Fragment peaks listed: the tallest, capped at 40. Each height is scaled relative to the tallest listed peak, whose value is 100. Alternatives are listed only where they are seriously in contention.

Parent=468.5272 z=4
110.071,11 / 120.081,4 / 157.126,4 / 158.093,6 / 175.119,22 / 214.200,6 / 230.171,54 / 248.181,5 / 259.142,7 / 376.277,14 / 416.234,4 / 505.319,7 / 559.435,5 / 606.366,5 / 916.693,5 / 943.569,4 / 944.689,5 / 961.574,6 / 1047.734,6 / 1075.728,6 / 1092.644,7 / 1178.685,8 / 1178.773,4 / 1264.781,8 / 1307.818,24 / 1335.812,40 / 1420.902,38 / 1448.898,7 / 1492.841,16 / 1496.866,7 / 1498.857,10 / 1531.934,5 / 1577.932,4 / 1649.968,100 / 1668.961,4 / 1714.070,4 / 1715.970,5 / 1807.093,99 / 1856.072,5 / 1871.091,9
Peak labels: 158.093 is y1-NH3, 175.119 is y1, 230.171 is whole tag, 259.142 is y2-NH3, 559.435 is a1, 916.693 is a2, 944.689 is b2, 1047.734 is a3, 1075.728 is b3, 1307.818 is a5, 1335.812 is b5, 1420.902 is a6, 1448.898 is b6, 1531.934 is b7-CH4SO, 1577.932 is b7-H2O, 1871.091 is precursor
Best candidate: [TMT6plex]-K[TMT6plex]K[TMT6plex]MMEIM[Oxidation]TR [good, 85%] / [TMT6plex]-K[TMT6plex]K[TMT6plex]MM[Oxidation]EIMTR [speculative, 10%]
Modified residues: a TMT 6/10/11-plex tag on the N-terminus, a TMT 6/10/11-plex tag on K1, a TMT 6/10/11-plex tag on K2 and oxidation on M7
Calculated monoisotopic mass: 1870.0811 Da
Mass error: -0.8 ppm
Intensity explained: 41%
Cleavages seen: 5 of 8
Protein: Small ribosomal subunit protein eS1 (RPS3A, P61247)
Protein positions: 166-174
Observed mass: 1870.080 Da
Order taken from the database: K1-K2, M4-E5, M7-T8

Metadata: Derived from Homo sapiens. Conditions of this sample: strain: iPSC line with NKX2-1 GFP and SFTPC tdTomato reporters; material: iPSC-derived alveolar epithelial type 2 cells; genotype: doxycycline-inducible KRAS G12D in AAVS1; extract: whole proteome; tmt mix: doxycycline vs vehicle. Peptides were produced with trypsin as the protease. The measurements were made on Q Exactive HF-X. Note that fragments of known charge are reported as if singly charged.